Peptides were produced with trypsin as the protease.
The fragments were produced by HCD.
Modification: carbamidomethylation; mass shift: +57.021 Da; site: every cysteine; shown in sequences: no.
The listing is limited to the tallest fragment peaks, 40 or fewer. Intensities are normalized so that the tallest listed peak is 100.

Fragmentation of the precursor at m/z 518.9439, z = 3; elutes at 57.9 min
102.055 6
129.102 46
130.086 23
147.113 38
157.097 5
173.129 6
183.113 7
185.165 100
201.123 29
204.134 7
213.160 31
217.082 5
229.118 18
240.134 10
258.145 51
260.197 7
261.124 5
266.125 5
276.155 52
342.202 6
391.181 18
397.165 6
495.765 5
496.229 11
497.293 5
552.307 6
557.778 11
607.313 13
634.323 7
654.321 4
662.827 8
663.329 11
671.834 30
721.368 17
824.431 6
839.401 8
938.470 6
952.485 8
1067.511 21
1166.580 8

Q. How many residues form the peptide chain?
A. 14 amino acid residues.

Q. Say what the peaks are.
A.
  185.165 a2
  276.155 y2
  258.145 y2-H2O
  129.102 y1-H2O
  147.113 y1
  213.160 b2
  671.834 y12++
  201.123 int VE-CO
  130.086 y1-NH3
  229.118 int VE
  391.181 y3
  721.368 y13++
  607.313 y11++
  663.329 y12-H2O++ isotope
  557.778 y10++
  662.827 y12-H2O++
  102.055 imm E
  342.202 b3
  157.097 int VG

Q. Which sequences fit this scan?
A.
- IVEVGPRDGLQN[+0.9840]EK, 0.99

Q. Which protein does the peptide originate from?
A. 3-hydroxy-3-methylglutaryl-CoA lyase, cytoplasmic (HMGCLL1, Q8TB92), residues 80 to 93; it is shared, with other genes numbering 1.

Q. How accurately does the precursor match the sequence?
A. The calculated m/z comes out at 518.9423, for an error of +3.2 ppm.